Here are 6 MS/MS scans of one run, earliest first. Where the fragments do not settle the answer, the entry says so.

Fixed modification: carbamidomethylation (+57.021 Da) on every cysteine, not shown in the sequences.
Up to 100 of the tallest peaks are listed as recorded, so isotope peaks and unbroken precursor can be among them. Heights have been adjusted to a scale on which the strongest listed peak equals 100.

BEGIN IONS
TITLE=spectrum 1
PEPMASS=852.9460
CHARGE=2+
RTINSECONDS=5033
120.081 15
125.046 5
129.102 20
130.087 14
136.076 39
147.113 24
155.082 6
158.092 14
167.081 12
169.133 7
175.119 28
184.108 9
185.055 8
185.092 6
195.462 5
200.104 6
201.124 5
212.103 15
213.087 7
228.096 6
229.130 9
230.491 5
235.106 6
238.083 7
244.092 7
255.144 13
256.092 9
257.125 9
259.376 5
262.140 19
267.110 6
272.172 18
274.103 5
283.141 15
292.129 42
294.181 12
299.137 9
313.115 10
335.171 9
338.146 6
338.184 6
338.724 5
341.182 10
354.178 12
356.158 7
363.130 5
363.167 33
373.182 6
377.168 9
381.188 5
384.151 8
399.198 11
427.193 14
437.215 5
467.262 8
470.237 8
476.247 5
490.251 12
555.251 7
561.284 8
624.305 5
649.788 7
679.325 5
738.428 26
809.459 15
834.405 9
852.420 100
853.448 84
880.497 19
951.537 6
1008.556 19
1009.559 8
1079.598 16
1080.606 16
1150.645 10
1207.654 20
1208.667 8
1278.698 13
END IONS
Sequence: ASAS(-h2o)GAAGAAGAAAPGGAALPR 60%; alternatively AS(-h2o)ASGAAGAAGAAAPGGAALPR 25%
Neutral mass: 1703.877 Da
Fragment ions (best match):
158.09: y1-NH3
175.12: y1
200.10: int GAA
212.10: b3-H2O
228.10: int SAS(-h2o)
255.14: y2-NH3
257.13: int GAAG
272.17: y2
283.14: int APGG
299.14: b4
338.15: b5-H2O
354.18: int PGGAA
356.16: b5
399.20: a6
427.19: b6
467.26: int PGGAAL
555.25: b8
679.33: b10-H2O
738.43: y8
809.46: y9
880.50: y10
951.54: y11
1008.56: y12
1009.56: y12 M+1
1079.60: y13
1080.61: y13 M+1
1150.65: y14
1207.65: y15
1208.67: y15 M+1
1278.70: y16

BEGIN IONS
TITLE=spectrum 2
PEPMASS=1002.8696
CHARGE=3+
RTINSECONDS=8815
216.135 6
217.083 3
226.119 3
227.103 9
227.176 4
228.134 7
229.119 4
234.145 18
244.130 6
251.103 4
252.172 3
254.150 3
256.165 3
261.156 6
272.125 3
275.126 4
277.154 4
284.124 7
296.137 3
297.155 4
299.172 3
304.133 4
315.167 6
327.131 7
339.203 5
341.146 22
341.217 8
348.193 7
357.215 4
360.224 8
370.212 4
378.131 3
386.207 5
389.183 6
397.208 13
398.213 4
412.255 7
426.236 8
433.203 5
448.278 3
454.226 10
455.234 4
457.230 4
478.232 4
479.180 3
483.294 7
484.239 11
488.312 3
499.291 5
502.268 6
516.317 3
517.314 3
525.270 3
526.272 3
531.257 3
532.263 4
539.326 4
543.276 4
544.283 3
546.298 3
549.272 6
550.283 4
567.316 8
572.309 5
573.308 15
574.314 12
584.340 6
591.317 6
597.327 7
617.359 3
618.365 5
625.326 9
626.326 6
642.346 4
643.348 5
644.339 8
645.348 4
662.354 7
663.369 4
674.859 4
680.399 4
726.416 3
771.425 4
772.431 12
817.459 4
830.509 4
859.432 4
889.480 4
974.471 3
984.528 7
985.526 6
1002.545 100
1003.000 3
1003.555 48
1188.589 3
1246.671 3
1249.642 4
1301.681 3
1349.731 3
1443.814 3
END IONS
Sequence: DLKPENILLHHTGHVLLTDFDLSYSK with an M+1 precursor 80%
Neutral mass: 3005.587 Da (M+1 peak)
Fragment ions:
216.14: y2-H2O
229.12: b2
234.15: y2
299.17: y5²⁺
339.20: b3-H2O
357.22: b3
397.21: y3
398.21: y3 M+1
484.24: y4
597.33: y5
859.43: y7
1188.59: y10
1301.68: y11

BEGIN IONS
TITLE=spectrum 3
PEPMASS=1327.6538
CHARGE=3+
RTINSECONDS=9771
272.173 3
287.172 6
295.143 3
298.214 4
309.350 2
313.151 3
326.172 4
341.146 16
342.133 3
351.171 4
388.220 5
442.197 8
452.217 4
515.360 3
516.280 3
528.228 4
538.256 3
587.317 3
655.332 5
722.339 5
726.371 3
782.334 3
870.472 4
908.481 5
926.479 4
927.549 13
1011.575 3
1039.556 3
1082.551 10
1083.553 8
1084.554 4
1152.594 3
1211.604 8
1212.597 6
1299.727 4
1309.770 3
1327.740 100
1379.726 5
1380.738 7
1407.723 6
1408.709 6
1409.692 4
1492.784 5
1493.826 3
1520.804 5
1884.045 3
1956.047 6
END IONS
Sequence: ALIEGETRPDEPVLFITTPGADPSQELSEYAAQTM(ox)GK with an M+3 precursor 65%; alternatively ALIEGETRPDEPVLFITTPGADPSQ(deam)ELSEYAAQTM(ox)GK with an M+2 precursor 10%; alternatively ALIEGETRPDEPVLFITTPGADPSQELSEYAAQ(deam)TM(ox)GK with an M+2 precursor 10%
Neutral mass: 3979.940 Da (M+3 peak)
Fragment ions (best match):
287.17: y3-CH4SO
295.14: int PSQ-H2O
298.21: b3
313.15: int PSQ
326.17: int EPV
341.15: int PGAD
342.13: int PDE
351.17: y3
388.22: y4-CH4SO
442.20: int PSQE
452.22: y4
516.28: y5-CH4SO
538.26: int PDEPV
587.32: y6-CH4SO
870.47: b8
1082.55: b10
1083.55: b10 M+1
1084.55: b10 M+2
1211.60: b11
1212.60: b11 M+1
1379.73: a13
1380.74: a13 M+1
1407.72: b13
1520.80: b14

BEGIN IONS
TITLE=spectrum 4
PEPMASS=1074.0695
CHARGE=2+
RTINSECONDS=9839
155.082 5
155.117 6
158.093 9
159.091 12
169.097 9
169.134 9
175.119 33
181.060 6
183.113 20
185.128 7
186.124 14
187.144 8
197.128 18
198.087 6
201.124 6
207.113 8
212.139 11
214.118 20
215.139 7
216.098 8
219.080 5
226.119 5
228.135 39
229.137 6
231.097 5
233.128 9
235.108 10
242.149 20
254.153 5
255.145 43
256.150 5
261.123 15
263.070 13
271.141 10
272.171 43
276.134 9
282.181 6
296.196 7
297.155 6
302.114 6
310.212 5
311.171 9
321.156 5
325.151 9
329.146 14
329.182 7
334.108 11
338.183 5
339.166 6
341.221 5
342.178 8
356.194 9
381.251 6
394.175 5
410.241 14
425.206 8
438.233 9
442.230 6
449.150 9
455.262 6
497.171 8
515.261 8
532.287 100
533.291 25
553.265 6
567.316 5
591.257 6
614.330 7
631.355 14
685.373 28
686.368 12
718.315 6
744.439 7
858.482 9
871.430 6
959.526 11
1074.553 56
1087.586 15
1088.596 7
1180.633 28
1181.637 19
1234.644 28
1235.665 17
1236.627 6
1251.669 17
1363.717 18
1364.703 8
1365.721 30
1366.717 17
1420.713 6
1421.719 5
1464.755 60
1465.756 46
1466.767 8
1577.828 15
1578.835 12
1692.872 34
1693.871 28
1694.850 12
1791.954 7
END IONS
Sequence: GALNVDITEFQTNLVPYPR 99%
Share of listed intensity explained: 54%
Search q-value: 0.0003
Neutral mass: 2146.124 Da
Order taken from the database: G1-L3, T8-F10, P16-Y17
Fragment ions:
158.09: y1-NH3
169.13: int VP-CO
175.12: y1
185.13: int AL
186.12: int NV-CO
187.14: int IT-CO
197.13: int VP
198.09: int TN-H2O
214.12: int NV
215.14: int IT
216.10: int TN
228.14: int LN
229.14: int LN M+1
231.10: int TE
233.13: int PY-CO
242.15: b3
255.15: y2-NH3
256.15: y2-NH3 M+1
261.12: int PY
272.17: y2
276.13: int FQ
310.21: int LVP
311.17: int TNL-H2O
329.15: int NVD
329.18: int TNL
338.18: b4-H2O
339.17: b4-NH3
356.19: b4
438.23: b5-NH3
442.23: int LNVD
455.26: b5
515.26: y4-NH3
532.29: y4
533.29: y4 M+1
553.27: b6-NH3
614.33: y5-NH3
631.36: y5
744.44: y6
858.48: y7
959.53: y8
1087.59: y9
1088.60: y9 M+1
1464.76: y12
1465.76: y12 M+1
1466.77: y12 M+2
1577.83: y13
1578.84: y13 M+1

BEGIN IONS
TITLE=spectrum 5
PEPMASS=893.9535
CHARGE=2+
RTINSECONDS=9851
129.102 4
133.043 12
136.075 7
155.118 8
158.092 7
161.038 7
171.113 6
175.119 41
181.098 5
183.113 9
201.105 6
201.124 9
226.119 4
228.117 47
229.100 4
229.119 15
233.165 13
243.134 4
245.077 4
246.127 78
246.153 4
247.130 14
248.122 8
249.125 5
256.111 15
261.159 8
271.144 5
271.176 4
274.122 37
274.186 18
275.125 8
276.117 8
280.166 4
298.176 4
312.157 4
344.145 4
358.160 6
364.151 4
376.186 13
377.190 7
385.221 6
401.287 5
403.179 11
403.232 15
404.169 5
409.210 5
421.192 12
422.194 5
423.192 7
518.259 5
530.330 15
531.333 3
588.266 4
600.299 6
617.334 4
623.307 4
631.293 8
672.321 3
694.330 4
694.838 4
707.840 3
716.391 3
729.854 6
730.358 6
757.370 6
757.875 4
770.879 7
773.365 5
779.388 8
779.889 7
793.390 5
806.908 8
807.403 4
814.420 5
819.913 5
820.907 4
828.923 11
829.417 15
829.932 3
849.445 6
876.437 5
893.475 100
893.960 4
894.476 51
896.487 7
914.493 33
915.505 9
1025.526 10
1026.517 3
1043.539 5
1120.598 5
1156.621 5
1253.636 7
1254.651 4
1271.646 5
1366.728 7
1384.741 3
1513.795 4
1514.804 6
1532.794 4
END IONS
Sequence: CIFLD(-h2o)LEPTVVDEVR 85%
Share of listed intensity explained: 48%
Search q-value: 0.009
Neutral mass: 1785.892 Da
Order taken from the database: C1-I2, P8-T9
Fragment ions:
133.04: a1
158.09: y1-NH3
175.12: y1
183.11: int TV-H2O
201.12: int TV
229.12: int EV
233.17: int IF-CO
243.13: int LE
245.08: int DE
246.13: a2
247.13: a2 M+1
256.11: b2-H2O
261.16: int IF
274.12: b2
274.19: y2
275.13: b2 M+1
280.17: int PTV-H2O
298.18: int PTV
344.15: int VDE
385.22: y3-H2O
403.18: b3-H2O
403.23: y3
421.19: b3
422.19: b3 M+1
518.26: y4
600.30: y5-NH3
617.33: y5
631.29: b5
716.39: y6
893.96: parent²⁺
896.49: y8-H2O
914.49: y8
915.51: y8 M+1
1025.53: y9-H2O
1026.52: y9-NH3
1043.54: y9
1156.62: y10
1253.64: y11
1366.73: y12
1513.80: y13
1514.80: y13 M+1

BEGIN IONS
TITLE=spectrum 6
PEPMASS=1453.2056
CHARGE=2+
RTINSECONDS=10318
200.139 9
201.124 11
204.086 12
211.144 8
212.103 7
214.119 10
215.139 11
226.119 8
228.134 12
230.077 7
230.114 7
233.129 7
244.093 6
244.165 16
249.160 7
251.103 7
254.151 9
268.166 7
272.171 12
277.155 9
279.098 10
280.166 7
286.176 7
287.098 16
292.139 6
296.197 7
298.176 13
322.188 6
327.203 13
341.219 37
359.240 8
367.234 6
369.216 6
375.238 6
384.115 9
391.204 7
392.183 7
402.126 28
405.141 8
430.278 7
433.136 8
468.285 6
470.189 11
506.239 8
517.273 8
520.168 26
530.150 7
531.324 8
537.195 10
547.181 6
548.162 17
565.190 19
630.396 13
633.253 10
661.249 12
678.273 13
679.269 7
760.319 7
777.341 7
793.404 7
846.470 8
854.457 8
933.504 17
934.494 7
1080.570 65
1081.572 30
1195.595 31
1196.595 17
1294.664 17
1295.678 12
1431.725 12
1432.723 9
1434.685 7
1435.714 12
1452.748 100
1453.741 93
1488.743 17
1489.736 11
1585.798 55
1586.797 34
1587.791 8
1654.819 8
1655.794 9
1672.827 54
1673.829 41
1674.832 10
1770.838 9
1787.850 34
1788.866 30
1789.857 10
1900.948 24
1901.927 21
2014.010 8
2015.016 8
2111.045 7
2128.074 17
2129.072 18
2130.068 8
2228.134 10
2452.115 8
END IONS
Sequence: DGNDYLVNLIDSPGHVDFSSEVTAALR with an M+1 precursor 98%
Share of listed intensity explained: 64%
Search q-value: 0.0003
Neutral mass: 2904.397 Da (M+1 peak)
Order taken from the database: D1-N3, S20-E21, A25-R27
Fragment ions:
200.14: int NL-CO
201.12: int VT
214.12: int VN
228.13: int NL
230.08: int ND
249.16: int YL-CO
251.10: int DY-CO
277.16: int YL
279.10: int DY
287.10: b3
292.14: int PGH
327.20: int LVN
341.22: int NLI
359.24: y3
384.12: b4-H2O
392.18: int DYL
402.13: b4
430.28: y4
506.24: int PGHVD
531.32: y5
537.20: a5
547.18: b5-H2O
548.16: b5-NH3
565.19: b5
630.40: y6
661.25: b6-NH3
678.27: b6
760.32: b7-NH3
777.34: b7
793.40: y15²⁺
846.47: y8
933.50: y9
1080.57: y10
1081.57: y10 M+1
1195.60: y11
1196.60: y11 M+1
1294.66: y12
1431.73: y13
1432.72: y13 M+1
1488.74: y14
1489.74: y14 M+1
1585.80: y15
1586.80: y15 M+1
1587.79: y15 M+2
1654.82: y16-H2O
1655.79: y16-NH3
1672.83: y16
1673.83: y16 M+1
1674.83: y16 M+2
1770.84: y17-NH3
1787.85: y17
1788.87: y17 M+1
1789.86: y17 M+2
1900.95: y18
2014.01: y19
2015.02: y19 M+1
2111.05: y20-NH3
2128.07: y20
2129.07: y20 M+1
2130.07: y20 M+2

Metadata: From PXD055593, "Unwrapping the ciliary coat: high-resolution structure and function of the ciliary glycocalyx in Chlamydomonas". Source species: Chlamydomonas reinhardtii. Conditions of this sample: strain: M32; genotype: wild type; material: isolated cilia. enzyme=trypsin. The peptide ions were fragmented by HCD; the mass spectrometer was Q Exactive HF.